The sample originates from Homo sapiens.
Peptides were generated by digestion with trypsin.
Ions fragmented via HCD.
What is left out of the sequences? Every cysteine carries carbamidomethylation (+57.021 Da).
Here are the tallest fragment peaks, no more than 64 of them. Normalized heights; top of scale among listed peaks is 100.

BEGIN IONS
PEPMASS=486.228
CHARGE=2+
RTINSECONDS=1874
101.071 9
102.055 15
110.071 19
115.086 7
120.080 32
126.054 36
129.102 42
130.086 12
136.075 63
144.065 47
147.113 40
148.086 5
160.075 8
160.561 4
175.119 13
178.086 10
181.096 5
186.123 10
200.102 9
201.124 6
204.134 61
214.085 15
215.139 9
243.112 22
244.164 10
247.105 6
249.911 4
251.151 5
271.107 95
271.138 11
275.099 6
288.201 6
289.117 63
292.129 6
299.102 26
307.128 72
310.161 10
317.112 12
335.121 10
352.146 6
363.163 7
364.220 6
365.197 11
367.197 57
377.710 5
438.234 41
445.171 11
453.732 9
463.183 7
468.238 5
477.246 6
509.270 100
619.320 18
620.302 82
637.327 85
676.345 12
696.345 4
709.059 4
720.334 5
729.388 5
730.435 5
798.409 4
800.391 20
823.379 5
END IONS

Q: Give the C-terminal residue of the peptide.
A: K, that is, lysine.

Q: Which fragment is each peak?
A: 147.113: y1, 204.134: y2, 367.197: y3, 438.234: y4, 509.270: y5, 637.327: y6, 800.391: y7, 335.121: b2, 463.183: b3, 129.102: y1-H2O, 130.086: y1-NH3, 186.123: y2-H2O, 620.302: y6-NH3, 317.112: b2-H2O, 445.171: b3-H2O, 144.065: a1, 307.128: a2, 200.102: internal QA, 271.138: internal QAA, 292.129: internal YQ, 363.163: internal YQA, 101.071: imm Q, 102.055: imm E, 136.075: imm Y

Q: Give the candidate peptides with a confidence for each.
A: [Acetyl]-EYQAAYGK
Confidence: 0.99